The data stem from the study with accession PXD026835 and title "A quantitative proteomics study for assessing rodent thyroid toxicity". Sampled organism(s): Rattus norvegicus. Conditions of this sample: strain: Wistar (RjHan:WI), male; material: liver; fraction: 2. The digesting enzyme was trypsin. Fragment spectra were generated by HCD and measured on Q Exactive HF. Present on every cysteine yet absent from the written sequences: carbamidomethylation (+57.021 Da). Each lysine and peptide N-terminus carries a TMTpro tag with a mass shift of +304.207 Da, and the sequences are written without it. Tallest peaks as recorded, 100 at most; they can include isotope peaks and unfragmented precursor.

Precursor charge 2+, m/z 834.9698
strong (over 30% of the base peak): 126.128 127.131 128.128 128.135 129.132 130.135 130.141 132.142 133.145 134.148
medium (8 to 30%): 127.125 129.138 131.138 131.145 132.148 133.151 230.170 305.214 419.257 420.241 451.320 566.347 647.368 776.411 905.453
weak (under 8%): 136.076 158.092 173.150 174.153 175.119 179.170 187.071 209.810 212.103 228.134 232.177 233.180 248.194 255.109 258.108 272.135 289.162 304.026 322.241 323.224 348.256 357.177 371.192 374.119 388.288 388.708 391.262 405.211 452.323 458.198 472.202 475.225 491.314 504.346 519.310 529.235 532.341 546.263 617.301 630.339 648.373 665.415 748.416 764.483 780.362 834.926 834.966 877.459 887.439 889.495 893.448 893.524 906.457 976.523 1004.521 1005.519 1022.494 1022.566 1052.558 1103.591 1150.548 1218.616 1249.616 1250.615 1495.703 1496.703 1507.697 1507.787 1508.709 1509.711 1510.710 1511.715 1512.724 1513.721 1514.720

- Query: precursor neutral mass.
  By the relation M = (m/z − 1.00728) × 2, M is 1667.925 Da.

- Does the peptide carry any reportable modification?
  The answer is no.

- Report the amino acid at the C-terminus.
  K, that is, lysine.

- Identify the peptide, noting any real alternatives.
  1. NLDEEVVDK: 0.99

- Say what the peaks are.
  126.13 [tag reporter] | 127.13 [tag reporter] | 127.13 [tag reporter] | 128.13 [tag reporter] | 128.14 [tag reporter] | 129.13 [tag reporter] | 129.14 [tag reporter] | 130.14 [tag reporter] | 130.14 [tag reporter] | 131.14 [tag reporter] | 131.15 [tag reporter] | 132.14 [tag reporter] | 132.15 [tag reporter] | 133.15 [tag reporter] | 133.15 [tag reporter] | 134.15 [tag reporter] | 305.21 [cleaved tag] | 374.12 [internal-DEE] | 391.26 [a1] | 419.26 [b1] | 451.32 [y1] | 452.32 [y1+i] | 504.35 [a2] | 532.34 [b2] | 566.35 [y2] | 630.34 [b3-NH3] | 647.37 [b3] | 648.37 [b3+i] | 665.42 [y3] | 748.42 [a4] | 764.48 [y4] | 776.41 [b4] | 834.97 [precursor^2] | 877.46 [a5] | 887.44 [b5-H2O] | 893.52 [y5] | 905.45 [b5] | 906.46 [b5+i] | 976.52 [a6] | 1004.52 [b6] | 1005.52 [b6+i] | 1022.57 [y6] | 1103.59 [b7] | 1218.62 [b8]
Apparently also in the isolation window: DVQELYAAGENR, charge 2, m/z 834.93; its peaks: 175.12 [y1] | 289.16 [y2] | 475.23 [y4] | 519.31 [b2] | 546.26 [y5] | 617.30 [y6] | 780.36 [y7] | 889.50 [b5] | 893.45 [y8] | 1022.49 [y9] | 1052.56 [b6] | 1150.55 [y10] | 1249.62 [y11]